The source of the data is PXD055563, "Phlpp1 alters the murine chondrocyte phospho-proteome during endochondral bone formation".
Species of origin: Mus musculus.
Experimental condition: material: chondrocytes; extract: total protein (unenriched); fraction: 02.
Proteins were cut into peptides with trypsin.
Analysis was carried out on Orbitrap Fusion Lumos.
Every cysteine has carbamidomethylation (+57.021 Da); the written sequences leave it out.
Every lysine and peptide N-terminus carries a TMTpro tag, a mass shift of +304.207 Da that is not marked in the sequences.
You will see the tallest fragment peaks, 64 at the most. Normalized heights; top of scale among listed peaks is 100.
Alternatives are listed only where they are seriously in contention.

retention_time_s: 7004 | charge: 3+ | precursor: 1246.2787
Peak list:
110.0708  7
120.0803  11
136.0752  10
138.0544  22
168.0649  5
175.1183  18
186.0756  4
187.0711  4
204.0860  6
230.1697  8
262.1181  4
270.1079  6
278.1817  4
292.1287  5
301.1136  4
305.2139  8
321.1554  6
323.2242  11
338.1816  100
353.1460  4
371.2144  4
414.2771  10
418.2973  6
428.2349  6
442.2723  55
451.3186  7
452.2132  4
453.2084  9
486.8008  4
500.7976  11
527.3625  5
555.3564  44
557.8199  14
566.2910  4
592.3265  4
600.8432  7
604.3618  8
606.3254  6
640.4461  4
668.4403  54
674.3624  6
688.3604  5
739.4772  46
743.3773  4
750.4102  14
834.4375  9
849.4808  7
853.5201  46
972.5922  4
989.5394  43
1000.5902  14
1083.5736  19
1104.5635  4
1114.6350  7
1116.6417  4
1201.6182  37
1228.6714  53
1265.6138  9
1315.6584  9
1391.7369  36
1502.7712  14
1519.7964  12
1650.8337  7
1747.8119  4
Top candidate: HILANFNNYQFFIGENMNPDGM(+15.99)VALLDYR
Conf.: 85%
Next best: HILANFNNYQFFIGENM(+15.99)NPDGMVALLDYR 10%
Localization is not certain.
Modifications: oxidation on M22
Molecular formula: C163[13C]7H251N41[15N]2O48S2
Mass error: +0.1 ppm
Bond coverage: 17 of 28
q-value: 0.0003
Source protein: Translationally-controlled tumor protein (Tpt1, P63028)
Protein's organism: Mus musculus
Residues whose order the peaks leave open: F11-N18, P19-M22, A24-L25
Fragment matches (top candidate):
175.1183  y1
338.1816  y2
453.2084  y3
566.2910  y4
750.4102  y6
849.4808  y7
1265.6138  y11
442.2723  b1
555.3564  b2
278.1817  b2++
668.4403  b3
739.4772  b4
853.5201  b5
1000.5902  b6
500.7976  b6++
1114.6350  b7
557.8199  b7++
1228.6714  b8
1391.7369  b9
1519.7964  b10
321.1554  y2-NH3
989.5394  y9-CH4SO
1104.5635  y10-CH4SO
1201.6182  y11-CH4SO
1315.6584  y12-CH4SO
606.3254  b8-NH3++
1502.7712  b10-NH3
414.2771  a1
527.3625  a2
640.4461  a3
972.5922  a6
187.0711  internal GE
262.1181  internal NF
270.1079  internal PDG
292.1287  internal YQ
301.1136  internal GEN
110.0708  H immonium
120.0803  F immonium
136.0752  Y immonium
305.2139  whole tag